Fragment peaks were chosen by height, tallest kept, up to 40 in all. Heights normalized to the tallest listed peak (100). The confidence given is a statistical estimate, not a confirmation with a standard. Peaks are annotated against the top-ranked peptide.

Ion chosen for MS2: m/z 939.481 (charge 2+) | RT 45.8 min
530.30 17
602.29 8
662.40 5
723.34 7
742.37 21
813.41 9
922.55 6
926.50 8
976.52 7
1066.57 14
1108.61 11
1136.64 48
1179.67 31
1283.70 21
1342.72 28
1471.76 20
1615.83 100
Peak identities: b8 (922.55), b9 +W (1108.61), b10 +A (1179.67), b11 +Y (1342.72), b12 +E (1471.76), b14 +GS (1615.83)
Proposed sequence: LPPKPLEFWAYEGSPF
How sure: probable, 90%
PTMs: none
Chemical formula: C94H128N18O23
Monoisotopic mass: 1876.9400 Da
Backbone bonds with an ion: 6 of 15
Observed mass: 1876.947 Da
Order not shown by the fragments: L1-F8, G13-S14, P15-F16

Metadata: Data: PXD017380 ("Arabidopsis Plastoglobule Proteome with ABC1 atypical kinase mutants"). Sampled organism(s): Arabidopsis thaliana. Enzyme: trypsin. Instrument of acquisition: Q Exactive.